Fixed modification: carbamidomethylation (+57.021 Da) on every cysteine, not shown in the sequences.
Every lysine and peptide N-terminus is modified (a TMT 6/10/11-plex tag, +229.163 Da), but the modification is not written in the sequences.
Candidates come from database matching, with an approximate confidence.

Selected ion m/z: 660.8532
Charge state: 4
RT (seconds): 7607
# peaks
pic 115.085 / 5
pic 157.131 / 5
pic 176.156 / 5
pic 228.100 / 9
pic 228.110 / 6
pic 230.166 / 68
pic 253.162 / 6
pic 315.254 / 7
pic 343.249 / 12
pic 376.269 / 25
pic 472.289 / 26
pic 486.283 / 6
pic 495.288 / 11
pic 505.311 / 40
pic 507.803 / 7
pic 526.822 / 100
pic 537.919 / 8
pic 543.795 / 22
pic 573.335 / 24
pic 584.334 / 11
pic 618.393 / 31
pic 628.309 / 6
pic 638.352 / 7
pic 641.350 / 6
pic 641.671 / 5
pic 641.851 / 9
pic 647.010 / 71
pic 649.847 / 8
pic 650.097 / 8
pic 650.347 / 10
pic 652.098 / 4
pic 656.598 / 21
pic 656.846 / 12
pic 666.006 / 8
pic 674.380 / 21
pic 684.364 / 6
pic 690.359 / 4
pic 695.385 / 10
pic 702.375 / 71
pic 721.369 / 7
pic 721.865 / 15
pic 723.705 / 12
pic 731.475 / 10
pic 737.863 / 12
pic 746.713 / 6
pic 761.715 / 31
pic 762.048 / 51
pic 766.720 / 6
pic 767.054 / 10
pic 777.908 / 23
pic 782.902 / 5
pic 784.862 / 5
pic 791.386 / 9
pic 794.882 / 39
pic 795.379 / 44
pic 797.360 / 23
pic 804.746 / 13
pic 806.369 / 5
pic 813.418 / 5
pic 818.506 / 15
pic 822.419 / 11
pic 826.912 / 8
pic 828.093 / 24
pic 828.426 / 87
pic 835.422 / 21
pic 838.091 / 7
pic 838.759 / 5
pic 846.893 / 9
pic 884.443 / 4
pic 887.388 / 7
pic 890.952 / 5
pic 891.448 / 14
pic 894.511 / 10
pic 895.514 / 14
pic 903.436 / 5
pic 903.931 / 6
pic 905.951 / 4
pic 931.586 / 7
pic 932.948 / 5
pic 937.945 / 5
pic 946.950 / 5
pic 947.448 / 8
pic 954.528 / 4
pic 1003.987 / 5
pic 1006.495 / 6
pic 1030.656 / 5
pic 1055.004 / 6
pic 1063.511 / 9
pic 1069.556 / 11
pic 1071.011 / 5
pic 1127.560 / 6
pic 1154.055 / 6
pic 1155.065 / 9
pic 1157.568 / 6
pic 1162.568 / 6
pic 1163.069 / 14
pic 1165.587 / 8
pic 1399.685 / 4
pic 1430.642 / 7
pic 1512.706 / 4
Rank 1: IETELRDICNDVLSLLEK + a sodium ion in place of a proton (+21.982 Da) (site open)
Probability: 90%
Alternative assignments: none
Protein match: 14-3-3 protein zeta/delta (Ywhaz, P63101) | Residues: 86-103 | Neutral mass: 2639.384 Da
Fragment assignments: {"tag ion": 230.166, "y2^2+": 253.162, "a1": 315.254, "b1": 343.249, "y1": 376.269, "b2": 472.289, "b6^2+": 486.283, "y2": 505.311, "b7^2+": 543.795, "b3": 573.335, "y8^2+": 584.334, "y3": 618.393, "y9^2+": 641.350, "y9^2+ isotope": 641.851, "y14^3+": 647.010, "p-NH3^4+": 656.598, "p-NH3^4+ isotope": 656.846, "a4": 674.380, "b4-H2O": 684.364, "b4": 702.375, "y10^2+": 721.369, "y16^3+": 723.705, "y4": 731.475, "y17^3+": 766.720, "y17^3+ isotope": 767.054, "y11^2+": 777.908, "b11-NH3^2+": 797.360, "y5": 818.506, "y12-NH3^2+": 826.912, "y12^2+": 835.422, "b12-NH3^2+": 846.893, "b13-NH3^2+": 903.436, "b13-NH3^2+ isotope": 903.931, "y6": 931.586, "b14-NH3^2+": 946.950, "b14-NH3^2+ isotope": 947.448, "b6-NH3": 954.528, "y7": 1030.656, "b7-NH3": 1069.556}

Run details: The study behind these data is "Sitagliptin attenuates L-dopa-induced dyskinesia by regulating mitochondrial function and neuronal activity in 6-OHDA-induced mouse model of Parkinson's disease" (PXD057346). Taxon: Mus musculus. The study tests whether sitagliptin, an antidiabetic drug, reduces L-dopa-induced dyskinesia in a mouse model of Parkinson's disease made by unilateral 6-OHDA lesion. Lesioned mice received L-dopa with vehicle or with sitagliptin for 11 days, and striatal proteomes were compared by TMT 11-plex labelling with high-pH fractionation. Sample details: run type: fraction series; material: striatum; mixed conditions: vehicle + L-dopa and sitagliptin + L-dopa; fraction: fraction 11. The protein sample was treated with trypsin for digestion. The spectra come from Orbitrap Exploris 240, and fragmentation was by HCD.